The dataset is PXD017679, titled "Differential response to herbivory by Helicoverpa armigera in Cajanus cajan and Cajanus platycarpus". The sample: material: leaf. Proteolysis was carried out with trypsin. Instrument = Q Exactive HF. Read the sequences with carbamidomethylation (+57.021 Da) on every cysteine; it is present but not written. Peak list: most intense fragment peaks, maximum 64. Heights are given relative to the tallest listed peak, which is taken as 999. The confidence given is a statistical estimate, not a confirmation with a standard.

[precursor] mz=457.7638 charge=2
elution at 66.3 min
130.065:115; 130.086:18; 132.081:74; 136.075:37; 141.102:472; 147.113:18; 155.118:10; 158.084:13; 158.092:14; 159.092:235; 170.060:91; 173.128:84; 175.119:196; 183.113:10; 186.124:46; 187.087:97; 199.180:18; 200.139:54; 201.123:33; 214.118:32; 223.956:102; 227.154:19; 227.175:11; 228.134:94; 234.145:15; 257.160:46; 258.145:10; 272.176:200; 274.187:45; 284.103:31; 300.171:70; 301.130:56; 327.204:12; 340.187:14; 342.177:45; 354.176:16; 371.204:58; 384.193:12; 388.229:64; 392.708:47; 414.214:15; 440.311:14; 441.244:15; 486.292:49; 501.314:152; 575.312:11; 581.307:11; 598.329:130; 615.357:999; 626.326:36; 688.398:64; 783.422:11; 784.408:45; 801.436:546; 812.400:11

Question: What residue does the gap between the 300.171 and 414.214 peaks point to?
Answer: The peaks are 114.043 apart, matching asparagine (N) with residue mass 114.043.

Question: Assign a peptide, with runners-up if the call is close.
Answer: IWNINVR (almost certain)

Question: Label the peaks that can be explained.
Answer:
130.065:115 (none); 130.086:18 (none); 132.081:74 (none); 136.075:37 (none); 141.102:472 (none); 147.113:18 (none); 155.118:10 (none); 158.084:13 (none); 158.092:14 (y1-NH3); 159.092:235 (Imm-W); 170.060:91 (none); 173.128:84 (none); 175.119:196 (y1); 183.113:10 (none); 186.124:46 (internal NV-CO); 187.087:97 (none); 199.180:18 (none); 200.139:54 (internal NI-CO); 201.123:33 (none); 214.118:32 (internal NV); 223.956:102 (none); 227.154:19 (none); 227.175:11 (none); 228.134:94 (internal NI); 234.145:15 (none); 257.160:46 (y2-NH3); 258.145:10 (none); 272.176:200 (a2); 274.187:45 (y2); 284.103:31 (none); 300.171:70 (b2); 301.130:56 (internal WN); 327.204:12 (internal INV); 340.187:14 (none); 342.177:45 (internal NIN); 354.176:16 (none); 371.204:58 (y3-NH3); 384.193:12 (none); 388.229:64 (y3); 392.708:47 (y6-NH3²⁺); 414.214:15 (b3); 440.311:14 (none); 441.244:15 (internal NINV); 486.292:49 (none); 501.314:152 (y4); 575.312:11 (none); 581.307:11 (none); 598.329:130 (y5-NH3); 615.357:999 (y5); 626.326:36 (none); 688.398:64 (none); 783.422:11 (none); 784.408:45 (y6-NH3); 801.436:546 (y6); 812.400:11 (none)

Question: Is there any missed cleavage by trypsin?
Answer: Zero missed sites.

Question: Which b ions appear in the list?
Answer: b2 and b3.